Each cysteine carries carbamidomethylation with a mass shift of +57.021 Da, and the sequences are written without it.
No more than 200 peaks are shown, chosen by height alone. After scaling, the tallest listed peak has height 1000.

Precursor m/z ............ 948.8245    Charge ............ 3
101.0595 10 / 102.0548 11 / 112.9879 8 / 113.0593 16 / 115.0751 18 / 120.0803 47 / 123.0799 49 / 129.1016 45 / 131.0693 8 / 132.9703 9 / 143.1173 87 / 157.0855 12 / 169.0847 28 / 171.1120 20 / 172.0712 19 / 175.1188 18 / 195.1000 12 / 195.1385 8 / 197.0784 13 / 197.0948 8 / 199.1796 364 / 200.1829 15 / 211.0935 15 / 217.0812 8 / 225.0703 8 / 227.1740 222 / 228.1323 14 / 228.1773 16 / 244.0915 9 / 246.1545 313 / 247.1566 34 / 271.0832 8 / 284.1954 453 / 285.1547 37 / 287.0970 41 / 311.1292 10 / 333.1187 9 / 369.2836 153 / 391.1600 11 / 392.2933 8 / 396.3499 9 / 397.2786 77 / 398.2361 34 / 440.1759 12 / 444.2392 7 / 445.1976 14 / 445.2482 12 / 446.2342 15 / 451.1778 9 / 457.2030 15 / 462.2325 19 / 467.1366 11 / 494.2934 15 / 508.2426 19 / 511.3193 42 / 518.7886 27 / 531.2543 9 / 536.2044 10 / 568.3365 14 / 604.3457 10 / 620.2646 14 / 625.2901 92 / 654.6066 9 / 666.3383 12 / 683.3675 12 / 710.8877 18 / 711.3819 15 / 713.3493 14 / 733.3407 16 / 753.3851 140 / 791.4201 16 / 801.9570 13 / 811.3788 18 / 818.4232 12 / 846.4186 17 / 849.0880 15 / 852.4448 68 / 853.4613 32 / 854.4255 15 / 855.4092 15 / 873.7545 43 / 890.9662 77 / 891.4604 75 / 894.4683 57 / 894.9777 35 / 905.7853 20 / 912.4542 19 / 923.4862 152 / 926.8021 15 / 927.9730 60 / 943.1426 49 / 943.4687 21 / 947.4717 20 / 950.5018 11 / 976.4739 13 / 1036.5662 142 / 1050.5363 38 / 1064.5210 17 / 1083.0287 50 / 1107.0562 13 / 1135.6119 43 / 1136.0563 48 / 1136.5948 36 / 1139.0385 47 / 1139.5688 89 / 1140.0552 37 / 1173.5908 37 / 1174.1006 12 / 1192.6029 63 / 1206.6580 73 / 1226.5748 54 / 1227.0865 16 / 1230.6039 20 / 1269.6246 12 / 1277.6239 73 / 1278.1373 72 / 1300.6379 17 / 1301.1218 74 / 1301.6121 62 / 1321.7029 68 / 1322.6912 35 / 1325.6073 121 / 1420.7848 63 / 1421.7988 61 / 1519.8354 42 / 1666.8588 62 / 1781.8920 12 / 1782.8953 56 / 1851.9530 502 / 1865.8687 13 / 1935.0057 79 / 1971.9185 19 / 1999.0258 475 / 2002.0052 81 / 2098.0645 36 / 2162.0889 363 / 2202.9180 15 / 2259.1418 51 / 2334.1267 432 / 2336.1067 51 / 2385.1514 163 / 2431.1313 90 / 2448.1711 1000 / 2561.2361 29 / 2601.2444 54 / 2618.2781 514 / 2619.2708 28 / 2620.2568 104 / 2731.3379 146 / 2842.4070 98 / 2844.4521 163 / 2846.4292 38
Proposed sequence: IIGINGDYFANM[Oxidation]VVDAVLAVKYTDAR (prob. 99%)
Precursor mass error: -0.4 ppm; Bonds covered: 23 of 25; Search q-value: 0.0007; Protein: T-complex protein 1 subunit alpha (Tcp1, P11983); Protein positions: 160-185; Neutral mass: 2843.452 Da; Residues whose order the peaks leave open: A16-V17, T23-D24
Ions assigned: 120.0803 [F immonium] | 143.1173 [internal-IG-CO] | 171.1120 [internal-IG] | 172.0712 [internal-NG] | 175.1188 [y1] | 199.1796 [a2] | 200.1829 [a2 isotope] | 217.0812 [internal-TD] | 227.1740 [b2] | 228.1323 [internal-IN] | 228.1773 [b2 isotope] | 246.1545 [y2] | 247.1566 [y2 isotope] | 284.1954 [b3] | 285.1547 [internal-GIN] | 287.0970 [internal-NGD] | 333.1187 [internal-ANM[Oxidation]] | 369.2836 [a4] | 397.2786 [b4] | 398.2361 [internal-IGIN] | 445.1976 [y4-NH3] | 451.1778 [internal-YTDA] | 462.2325 [y4] | 494.2934 [b5-NH3] | 511.3193 [b5] | 518.7886 [y9++] | 568.3365 [b6] | 625.2901 [y5] | 666.3383 [b7-NH3] | 683.3675 [b7] | 710.8877 [y13++] | 753.3851 [y6] | 846.4186 [b8] | 852.4448 [y7] | 854.4255 [y23+++] | 890.9662 [y16++] | 891.4604 [y16++ isotope] | 923.4862 [y8] | 943.1426 [prec-NH3+++] | 943.4687 [prec-NH3+++ isotope] | 976.4739 [b9-NH3] | 1036.5662 [y9] | 1064.5210 [b10] | 1107.0562 [y20-CH4SO++] | 1139.0385 [y20++] | 1206.6580 [y11] | 1300.6379 [y24-H2O++] | 1301.1218 [y24-NH3++] | 1321.7029 [y12] | 1325.6073 [b12] | 1420.7848 [y13] | 1421.7988 [y13 isotope] | 1519.8354 [y14] | 1666.8588 [y15] | 1851.9530 [y17] | 1999.0258 [y18] | 2162.0889 [y19] | 2334.1267 [y21] | 2431.1313 [y22-NH3] | 2448.1711 [y22] | 2561.2361 [y23] | 2601.2444 [y24-NH3] | 2618.2781 [y24] | 2619.2708 [y24 isotope] | 2731.3379 [y25] | 2844.4521 [prec]

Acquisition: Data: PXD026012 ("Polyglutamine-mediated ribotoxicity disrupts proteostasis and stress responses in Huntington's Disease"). Species in the dataset: Homo sapiens and Mus musculus. The sample: method: HCD, Orbitrap MS/MS peak list (MaxQuant). Proteins were cut into peptides with trypsin. Fragments with a clear isotope pattern were recalculated as singly charged ions.